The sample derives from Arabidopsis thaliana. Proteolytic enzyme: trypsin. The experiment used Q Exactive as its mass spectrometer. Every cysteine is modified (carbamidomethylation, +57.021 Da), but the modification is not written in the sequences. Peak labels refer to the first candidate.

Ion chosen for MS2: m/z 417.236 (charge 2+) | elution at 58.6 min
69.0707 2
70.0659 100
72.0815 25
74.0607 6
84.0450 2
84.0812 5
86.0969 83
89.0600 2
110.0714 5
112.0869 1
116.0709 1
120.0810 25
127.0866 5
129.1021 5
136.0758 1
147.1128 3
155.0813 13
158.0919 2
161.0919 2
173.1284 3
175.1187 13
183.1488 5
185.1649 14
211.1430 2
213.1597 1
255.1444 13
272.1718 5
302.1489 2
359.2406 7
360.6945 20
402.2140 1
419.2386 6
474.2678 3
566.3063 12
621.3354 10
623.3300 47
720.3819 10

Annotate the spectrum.
  70.0659 imm(P)
  86.0969 imm(L/I)
  112.0869 imm(R-NH3)
  120.0810 imm(F)
  127.0866 int. PG-CO
  155.0813 int. PG
  158.0919 y1-NH3
  175.1187 y1
  183.1488 a2
  211.1430 b2
  255.1444 y2-NH3
  272.1718 y2
  302.1489 int. PGF
  360.6945 y6²⁺
  402.2140 y3-NH3
  419.2386 y3
  566.3063 y4
  623.3300 y5
  720.3819 y6

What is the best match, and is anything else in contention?
LPGFFPR
Estimated confidence: confident